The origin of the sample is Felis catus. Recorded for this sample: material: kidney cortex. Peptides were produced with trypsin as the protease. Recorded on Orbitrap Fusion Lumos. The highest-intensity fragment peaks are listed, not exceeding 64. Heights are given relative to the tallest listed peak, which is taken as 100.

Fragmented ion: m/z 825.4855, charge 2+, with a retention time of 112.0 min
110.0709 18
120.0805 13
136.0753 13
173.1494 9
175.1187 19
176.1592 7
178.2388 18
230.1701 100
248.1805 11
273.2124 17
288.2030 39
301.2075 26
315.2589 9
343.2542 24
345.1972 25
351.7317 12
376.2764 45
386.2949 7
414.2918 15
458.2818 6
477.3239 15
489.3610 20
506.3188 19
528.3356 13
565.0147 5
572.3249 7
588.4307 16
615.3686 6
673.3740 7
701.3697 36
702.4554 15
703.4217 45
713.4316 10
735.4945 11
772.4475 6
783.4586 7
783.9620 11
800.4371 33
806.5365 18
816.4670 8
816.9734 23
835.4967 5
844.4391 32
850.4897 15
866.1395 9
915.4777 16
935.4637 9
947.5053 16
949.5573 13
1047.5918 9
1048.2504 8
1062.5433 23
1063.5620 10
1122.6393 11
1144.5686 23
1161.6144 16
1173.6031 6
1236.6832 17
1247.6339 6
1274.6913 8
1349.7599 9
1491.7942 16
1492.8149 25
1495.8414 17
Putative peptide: (tmt)-ALNSNDAFVLK(tmt)
Estimated probability: 99%
Molecular formula: C69[13C]8H126N16[15N]2O21; Theoretical neutral mass: 1648.9554 Da; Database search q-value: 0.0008
Fragment matches: 376.2764: y1 | 489.3610: y2 | 588.4307: y3 | 735.4945: y4 | 806.5365: y5 | 1122.6393: y8 | 1236.6832: y9 | 1349.7599: y10 | 301.2075: b1 | 414.2918: b2 | 528.3356: b3 | 615.3686: b4 | 844.4391: b6 | 915.4777: b7 | 1062.5433: b8 | 1161.6144: b9 | 1274.6913: b10 | 273.2124: a1 | 386.2949: a2 | 816.9734: precursor-NH3++ | 120.0805: F immonium | 230.1701: whole tag